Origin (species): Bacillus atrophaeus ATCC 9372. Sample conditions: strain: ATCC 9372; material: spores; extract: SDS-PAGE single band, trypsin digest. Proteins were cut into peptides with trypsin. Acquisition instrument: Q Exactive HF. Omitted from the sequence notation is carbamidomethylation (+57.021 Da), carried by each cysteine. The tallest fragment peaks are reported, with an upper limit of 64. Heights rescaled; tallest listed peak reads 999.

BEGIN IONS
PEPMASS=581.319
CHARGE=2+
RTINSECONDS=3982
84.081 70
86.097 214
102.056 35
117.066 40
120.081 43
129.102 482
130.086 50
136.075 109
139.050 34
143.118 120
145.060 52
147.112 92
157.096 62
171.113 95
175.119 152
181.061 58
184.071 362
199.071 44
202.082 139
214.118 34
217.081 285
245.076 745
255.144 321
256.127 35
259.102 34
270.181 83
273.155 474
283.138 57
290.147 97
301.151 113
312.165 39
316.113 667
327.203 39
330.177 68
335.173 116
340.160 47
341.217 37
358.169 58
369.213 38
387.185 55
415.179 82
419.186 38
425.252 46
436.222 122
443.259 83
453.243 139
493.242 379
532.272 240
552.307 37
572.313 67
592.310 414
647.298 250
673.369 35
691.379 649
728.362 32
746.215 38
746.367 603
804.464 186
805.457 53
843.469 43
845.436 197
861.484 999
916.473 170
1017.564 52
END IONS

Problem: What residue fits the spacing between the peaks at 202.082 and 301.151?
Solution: The step is 99.069; valine (V) has residue mass 99.068 and matches it.

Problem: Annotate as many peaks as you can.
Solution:
y9: 861.484
y7: 691.379
y1-18: 129.102
a4: 273.155
y6: 592.310
y5: 493.242
b3-18: 184.071
Imm-L/I: 86.097
y8: 804.464
b6-18: 453.243
b3: 202.082
y4: 436.222
internal GI-28: 143.118
y3: 335.173
b4: 301.151
internal GI: 171.113
y1: 147.112
internal VGI: 270.181
Imm-K-17: 84.081
a5: 330.177
prec-18^2: 572.313
internal GV: 157.096
b5: 358.169
b4-18: 283.138
y11: 1017.564
b2: 145.060
y1-17: 130.086
b5-18: 340.160
y9-18: 843.469
a2: 117.066
internal GVGI: 327.203
b7-18: 552.307
y7-18: 673.369
internal GVG: 214.118

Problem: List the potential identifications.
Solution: GSGVGIVVGTGMK (0.99)
Likely also present: DEAVVDIEDR (2+, m/z 580.78): y1 175.119, b2 245.076, y2 290.147, b3 316.113, b4 415.179, y3 419.186, y4 532.272, y5 647.298, y6 746.367, y7 845.436, y8 916.473